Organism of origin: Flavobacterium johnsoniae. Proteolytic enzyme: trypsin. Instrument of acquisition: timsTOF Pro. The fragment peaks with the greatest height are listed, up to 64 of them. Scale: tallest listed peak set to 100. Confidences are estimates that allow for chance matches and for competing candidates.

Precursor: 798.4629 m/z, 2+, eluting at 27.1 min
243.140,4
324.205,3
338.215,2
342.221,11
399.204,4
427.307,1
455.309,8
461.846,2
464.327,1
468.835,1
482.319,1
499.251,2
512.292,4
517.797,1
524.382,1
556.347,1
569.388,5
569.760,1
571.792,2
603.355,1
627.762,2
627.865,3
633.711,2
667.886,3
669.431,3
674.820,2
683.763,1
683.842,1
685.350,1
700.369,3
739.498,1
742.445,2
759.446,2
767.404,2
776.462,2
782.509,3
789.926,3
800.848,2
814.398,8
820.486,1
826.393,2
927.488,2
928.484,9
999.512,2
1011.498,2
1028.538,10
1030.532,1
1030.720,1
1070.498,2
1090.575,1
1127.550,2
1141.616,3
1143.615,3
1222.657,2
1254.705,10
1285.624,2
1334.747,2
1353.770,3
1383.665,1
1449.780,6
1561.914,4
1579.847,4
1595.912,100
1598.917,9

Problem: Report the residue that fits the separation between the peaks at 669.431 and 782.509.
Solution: A difference of 113.078 is observed; it matches leucine or isoleucine (L/I), residue mass 113.084.

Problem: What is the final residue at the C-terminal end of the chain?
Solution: Lysine [K].

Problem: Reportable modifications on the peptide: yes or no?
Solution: No modification to report.

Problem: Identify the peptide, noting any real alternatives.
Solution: NKVILTLNSTIHDK
Match confidence: very high, 99%
Next best: none close

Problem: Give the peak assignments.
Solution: precursor at 1595.912, y11 at 1254.705, y9 at 1028.538, y7 at 814.398, b13 at 1449.780, y4 at 512.292, y3 at 399.204, b7 at 782.509, y10 at 1141.616, y6 at 700.369, b6 at 669.431, b3-H2O at 324.205, y11 2+ at 627.865, y12 at 1353.770, b12 2+ at 667.886, y9-NH3 at 1011.498, y8 at 927.488

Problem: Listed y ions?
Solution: y3, y4, y6, y7, y8, y9, y10, y11 and y12.

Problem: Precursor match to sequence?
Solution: Computed m/z 798.4594, giving +4.4 ppm error.

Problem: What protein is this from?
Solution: TonB-dependent receptor, plug (Fjoh_1438, A5FJZ8), residues 93 to 106.

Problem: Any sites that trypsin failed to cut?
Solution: The number of missed sites is 1: after K2.